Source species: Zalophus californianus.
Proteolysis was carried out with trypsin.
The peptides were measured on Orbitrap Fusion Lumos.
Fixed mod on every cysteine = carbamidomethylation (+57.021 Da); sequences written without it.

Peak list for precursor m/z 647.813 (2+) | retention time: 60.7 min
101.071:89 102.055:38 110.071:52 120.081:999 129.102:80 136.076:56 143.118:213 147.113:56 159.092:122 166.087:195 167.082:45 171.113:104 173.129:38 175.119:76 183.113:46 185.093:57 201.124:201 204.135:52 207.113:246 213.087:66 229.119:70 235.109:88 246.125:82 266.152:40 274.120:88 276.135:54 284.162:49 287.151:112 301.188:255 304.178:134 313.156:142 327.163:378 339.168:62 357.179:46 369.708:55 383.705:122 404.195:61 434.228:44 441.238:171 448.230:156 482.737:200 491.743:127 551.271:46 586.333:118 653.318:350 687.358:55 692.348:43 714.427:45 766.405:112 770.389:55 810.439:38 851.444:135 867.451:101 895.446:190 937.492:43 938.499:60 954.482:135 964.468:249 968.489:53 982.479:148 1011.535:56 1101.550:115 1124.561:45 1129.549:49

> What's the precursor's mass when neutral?
With 1.00728 as the proton mass, (m/z − 1.00728) × 2 = 1293.611 Da.

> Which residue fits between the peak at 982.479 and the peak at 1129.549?
Gap of 147.070 observed, consistent with residue mass 147.068 for phenylalanine (F).

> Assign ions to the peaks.
y1 166.087 | y2 313.156 | b2 304.178 | b3 441.238 | b5 653.318 | b5^2+ 327.163 | b6 766.405 | b6^2+ 383.705 | b7 895.446 | b7^2+ 448.230 | b8 982.479 | b8^2+ 491.743 | b9 1129.549 | b2-NH3 287.151 | b8-H2O 964.468 | b8-H2O^2+ 482.737 | a7 867.451 | a8 954.482 | a9 1101.550 | internal PD-CO 185.093 | internal DL-CO 201.124 | internal SF-CO 207.113 | internal PD 213.087 | internal DL 229.119 | internal SF 235.109 | immonium E 102.055 | immonium H 110.071 | immonium F 120.081

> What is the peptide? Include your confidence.
FRHPDLESFF
Confidence: firm, 99%